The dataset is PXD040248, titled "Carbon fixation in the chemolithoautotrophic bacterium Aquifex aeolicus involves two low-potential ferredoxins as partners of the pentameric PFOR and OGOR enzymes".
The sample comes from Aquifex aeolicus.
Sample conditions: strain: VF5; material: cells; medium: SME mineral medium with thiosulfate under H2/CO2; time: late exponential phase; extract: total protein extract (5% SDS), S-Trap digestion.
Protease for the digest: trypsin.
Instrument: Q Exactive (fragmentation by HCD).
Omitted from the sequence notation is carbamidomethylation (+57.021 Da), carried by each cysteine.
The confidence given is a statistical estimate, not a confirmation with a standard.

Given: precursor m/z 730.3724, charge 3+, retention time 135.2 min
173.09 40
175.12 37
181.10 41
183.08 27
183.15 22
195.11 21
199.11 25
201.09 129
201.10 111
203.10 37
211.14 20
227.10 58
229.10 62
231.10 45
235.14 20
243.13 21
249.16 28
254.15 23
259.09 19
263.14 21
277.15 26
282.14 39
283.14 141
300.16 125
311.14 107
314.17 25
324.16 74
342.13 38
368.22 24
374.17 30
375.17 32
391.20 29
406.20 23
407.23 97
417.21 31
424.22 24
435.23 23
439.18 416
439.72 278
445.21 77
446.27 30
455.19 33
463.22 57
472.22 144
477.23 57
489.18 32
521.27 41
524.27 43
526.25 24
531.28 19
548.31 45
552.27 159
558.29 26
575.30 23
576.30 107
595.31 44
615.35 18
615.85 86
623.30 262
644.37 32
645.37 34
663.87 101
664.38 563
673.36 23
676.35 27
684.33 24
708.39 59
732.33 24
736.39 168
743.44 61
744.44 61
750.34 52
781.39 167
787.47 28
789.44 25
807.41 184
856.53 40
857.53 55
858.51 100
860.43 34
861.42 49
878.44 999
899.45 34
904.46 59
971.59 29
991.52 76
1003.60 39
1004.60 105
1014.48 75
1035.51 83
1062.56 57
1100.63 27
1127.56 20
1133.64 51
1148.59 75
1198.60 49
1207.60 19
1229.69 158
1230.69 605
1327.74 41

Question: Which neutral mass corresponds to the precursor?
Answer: Subtract 1.00728 from the m/z and multiply the result by 3: 2188.095 Da.

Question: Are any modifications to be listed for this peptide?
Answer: No reportable modification.

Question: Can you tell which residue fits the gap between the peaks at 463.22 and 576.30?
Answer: Delta = 113.08; match: leucine or isoleucine (L/I) (residue mass 113.08).

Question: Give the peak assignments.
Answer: 878.44 y7, 439.18 internal-PPED, 439.72 y7++, 623.30 internal-PPEDIA, 807.41 y14++, 781.39 y6, 552.27 internal-PPEDI, 472.22 internal-PPYN, 201.09 b2, 300.16 b3, 576.30 b5, 407.23 y3, 445.21 b4-H2O, 991.52 y8, 1014.48 b9, 324.16 internal-PPE, 1062.56 y9, 463.22 b4, 861.42 y7-NH3, 1198.60 b11, 548.31 a5, 521.27 y4, 173.09 a2, 282.14 b3-H2O, 342.13 internal-PED, 899.45 b8, 375.17 internal-PYN, 391.20 y6++, 183.08 b2-H2O, 558.29 b5-H2O, 526.25 internal-PEDIA, 732.33 internal-PPYNPY, 684.33 y5, 435.23 a4, 673.36 b6, 1127.56 b10

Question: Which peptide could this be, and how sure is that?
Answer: EAVYLPPEDIALPPYNPYK
Certainty: probable, 90%
Runners-up: none found
Probably mixed in: YFLMDITGIEEK, 2+, precursor 729.86. Ions: 311.14 b2, 424.22 b3, 575.30 y5, 676.35 y6, 789.44 y7, 904.46 y8, 1035.51 y9, 1148.59 y10